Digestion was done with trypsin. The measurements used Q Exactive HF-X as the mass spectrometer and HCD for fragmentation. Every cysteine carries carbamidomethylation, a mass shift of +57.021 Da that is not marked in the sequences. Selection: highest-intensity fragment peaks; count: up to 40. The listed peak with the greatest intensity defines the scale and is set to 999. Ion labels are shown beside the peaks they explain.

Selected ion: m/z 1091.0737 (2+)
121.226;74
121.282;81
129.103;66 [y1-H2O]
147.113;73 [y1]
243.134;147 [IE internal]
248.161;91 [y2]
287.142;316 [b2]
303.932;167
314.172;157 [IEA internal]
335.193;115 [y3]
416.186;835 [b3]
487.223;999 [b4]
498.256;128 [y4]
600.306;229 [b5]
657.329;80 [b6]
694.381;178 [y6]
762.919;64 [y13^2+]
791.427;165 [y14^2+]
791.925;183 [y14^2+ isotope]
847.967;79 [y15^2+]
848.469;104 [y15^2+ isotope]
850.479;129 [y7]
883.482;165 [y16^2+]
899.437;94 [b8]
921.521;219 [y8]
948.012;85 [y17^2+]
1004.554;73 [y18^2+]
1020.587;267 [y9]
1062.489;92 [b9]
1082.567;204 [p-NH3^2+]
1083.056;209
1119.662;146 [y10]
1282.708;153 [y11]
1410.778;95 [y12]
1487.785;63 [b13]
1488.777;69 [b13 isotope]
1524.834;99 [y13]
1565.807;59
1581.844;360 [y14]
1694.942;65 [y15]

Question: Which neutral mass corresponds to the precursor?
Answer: It is 2180.133 Da, since (m/z − 1.00728) × 2 gives that value.

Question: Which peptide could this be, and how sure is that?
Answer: (+42.01)-MIEAIGNQYVVARPVYSTK
Confidence: 99%
Not ruled out: none found